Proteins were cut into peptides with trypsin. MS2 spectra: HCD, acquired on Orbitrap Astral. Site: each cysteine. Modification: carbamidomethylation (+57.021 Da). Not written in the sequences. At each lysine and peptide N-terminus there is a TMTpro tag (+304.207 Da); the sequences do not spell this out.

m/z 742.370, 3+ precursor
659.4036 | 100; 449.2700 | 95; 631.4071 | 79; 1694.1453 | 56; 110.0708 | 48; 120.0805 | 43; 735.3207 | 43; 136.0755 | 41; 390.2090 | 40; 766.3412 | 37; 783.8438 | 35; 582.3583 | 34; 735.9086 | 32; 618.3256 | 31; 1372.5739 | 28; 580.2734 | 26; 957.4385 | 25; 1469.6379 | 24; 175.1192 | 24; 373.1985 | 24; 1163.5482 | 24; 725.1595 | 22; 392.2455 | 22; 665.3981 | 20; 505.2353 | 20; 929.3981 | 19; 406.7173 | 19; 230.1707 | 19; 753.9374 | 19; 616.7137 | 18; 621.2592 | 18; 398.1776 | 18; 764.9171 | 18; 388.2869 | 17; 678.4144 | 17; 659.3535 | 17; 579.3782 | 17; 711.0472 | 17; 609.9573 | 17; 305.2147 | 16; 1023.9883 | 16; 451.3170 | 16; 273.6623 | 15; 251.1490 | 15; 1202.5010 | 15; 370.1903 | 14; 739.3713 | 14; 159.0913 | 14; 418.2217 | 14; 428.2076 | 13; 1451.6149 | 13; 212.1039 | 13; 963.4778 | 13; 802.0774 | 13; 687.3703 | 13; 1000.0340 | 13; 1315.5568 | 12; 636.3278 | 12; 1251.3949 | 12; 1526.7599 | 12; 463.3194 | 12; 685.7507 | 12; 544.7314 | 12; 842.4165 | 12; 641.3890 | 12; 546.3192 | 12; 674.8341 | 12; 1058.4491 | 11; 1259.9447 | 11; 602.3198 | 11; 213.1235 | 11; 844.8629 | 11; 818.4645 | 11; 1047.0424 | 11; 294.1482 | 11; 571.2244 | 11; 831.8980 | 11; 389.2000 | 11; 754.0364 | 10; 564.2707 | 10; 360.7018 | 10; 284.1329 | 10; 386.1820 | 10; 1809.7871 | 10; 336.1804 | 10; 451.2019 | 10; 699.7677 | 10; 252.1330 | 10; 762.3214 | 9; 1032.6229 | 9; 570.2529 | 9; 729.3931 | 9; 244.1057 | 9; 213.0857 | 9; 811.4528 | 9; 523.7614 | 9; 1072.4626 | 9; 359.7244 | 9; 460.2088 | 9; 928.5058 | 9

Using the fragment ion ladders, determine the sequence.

Precursor record: m/z 742.370 | charge 3+ | neutral mass 2224.088 Da.

y ions read from the C-terminal end; the starting point is water plus a proton (19.018):
y1 175.1192: +156.1014 = R
y 390.2090: +215.0898 = a gap that could be N + T, or Q + S
y 505.2353: +115.0263 = D
y 618.3256: +113.0903 = L/I
y 842.4165: +224.0909 = a gap that could be H + S
y 957.4385: +115.0220 = D
y 1072.4626: +115.0241 = D
y 1315.5568: +243.0942 = a gap that could be D + Q, or E + N, or G + W
y 1372.5739: +57.0171 = G
y 1469.6379: +97.0640 = P
From: last y ion; to: whole peptide (MH+); difference: 755.46 = a stretch of undetermined residues

Start at 1.007 (a proton) and follow the b series from the N-terminus:
b1 392.2455: +391.2382 = S with the terminal +304.21
b2 449.2700: +57.0245 = G
b3 546.3192: +97.0492 = P
b4 659.4036: +113.0844 = L/I

b 659.4036 plus y 1469.6379 differs from the neutral mass plus two protons by 97.06 = P

Combined: SGPLPPG<243.0942>DD<224.0909>LD<215.0898>R. These steps give only the mass of each gap. Each L may be isoleucine.

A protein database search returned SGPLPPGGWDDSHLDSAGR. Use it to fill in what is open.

Gap 243.0942 -> GW (243.101)
Gap 224.0909 -> SH (224.091)
Gap 215.0898 -> SAG (215.091)
Total: 2224.083 Da calculated, 2224.088 Da from the precursor.

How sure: very high, 99%
Interpreted peaks: 175.1192 y1, 390.2090 y4, 505.2353 y5, 618.3256 y6, 842.4165 y8, 957.4385 y9, 1072.4626 y10, 1315.5568 y12, 1372.5739 y13, 1469.6379 y14, 735.3207 y14^2, 783.8438 y15^2, 392.2455 b1, 449.2700 b2, 546.3192 b3, 659.4036 b4, 621.2592 y11-NH3^2, 1451.6149 y14-H2O, 641.3890 b4-H2O, 631.4071 a4, 212.1039 internal-PGG, 252.1330 internal-PPG, 110.0708 immonium H, 159.0913 immonium W, 305.2147 whole tag